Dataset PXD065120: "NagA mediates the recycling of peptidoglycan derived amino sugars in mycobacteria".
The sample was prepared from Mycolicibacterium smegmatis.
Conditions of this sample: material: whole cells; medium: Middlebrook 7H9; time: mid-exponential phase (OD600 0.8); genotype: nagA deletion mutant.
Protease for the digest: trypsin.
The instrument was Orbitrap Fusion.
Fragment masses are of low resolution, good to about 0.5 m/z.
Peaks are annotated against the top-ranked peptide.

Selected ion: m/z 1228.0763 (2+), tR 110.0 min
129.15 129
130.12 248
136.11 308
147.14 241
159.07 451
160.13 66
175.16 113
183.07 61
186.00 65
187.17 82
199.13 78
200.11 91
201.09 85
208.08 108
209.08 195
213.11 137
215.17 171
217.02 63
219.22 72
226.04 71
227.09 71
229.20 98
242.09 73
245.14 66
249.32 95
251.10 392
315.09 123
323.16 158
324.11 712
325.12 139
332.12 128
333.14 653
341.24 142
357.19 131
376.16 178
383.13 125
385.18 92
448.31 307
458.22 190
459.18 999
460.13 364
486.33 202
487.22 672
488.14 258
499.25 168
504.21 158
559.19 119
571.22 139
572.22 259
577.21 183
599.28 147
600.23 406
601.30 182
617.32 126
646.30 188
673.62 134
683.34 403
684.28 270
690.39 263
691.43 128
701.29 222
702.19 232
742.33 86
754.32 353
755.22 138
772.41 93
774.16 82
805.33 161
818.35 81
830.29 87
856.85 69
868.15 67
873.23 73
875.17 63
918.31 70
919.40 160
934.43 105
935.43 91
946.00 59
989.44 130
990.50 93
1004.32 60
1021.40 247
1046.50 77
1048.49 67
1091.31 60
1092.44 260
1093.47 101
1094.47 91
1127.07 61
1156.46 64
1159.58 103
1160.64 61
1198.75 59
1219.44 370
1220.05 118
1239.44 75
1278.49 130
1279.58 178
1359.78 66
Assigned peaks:
  324.11 b3-NH3
  487.22 b4-NH3
  333.14 y2
  159.07 imm W
  600.23 b5-NH3
  1219.44 prec-H2O^2+
  136.11 imm Y
  448.31 y3
  690.39 y5
  1092.44 y9
  488.14 b4-NH3 isotope
  130.12 y1-NH3
  1021.40 y8
  147.14 y1
  701.29 b6-NH3
  209.08 b2-NH3
  577.21 y4
  601.30 b5-NH3 isotope
  805.33 y6
  919.40 b8-NH3
  323.16 b3-H2O
  504.21 b4
  599.28 b5-H2O
  341.24 b3
  1278.49 y10
  989.44 b9-H2O
  129.15 y1-H2O
  691.43 y5 isotope
  617.32 b5
  315.09 y2-H2O
  208.08 b2-H2O
  934.43 y7
  1159.58 b11-H2O
  1093.47 y9 isotope
  772.41 b7-NH3
  1046.50 b10-H2O
  226.04 b2
  918.31 b8-H2O
  1004.32 y8-NH3
Rank 1: QPDYLTAFAGLWASEDLEDWK
Confidence: almost certain, 99%
Close rivals: none found
Modified residues: none; Molecular formula: C114H159N25O36; Error: +0.0 ppm; Explained intensity: 50%; Backbone bonds with an ion: 14 of 20; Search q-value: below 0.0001; Taxon: Mycolicibacterium smegmatis; Neutral mass: 2454.138 Da; Order taken from the database: Q1-P2, T6-L11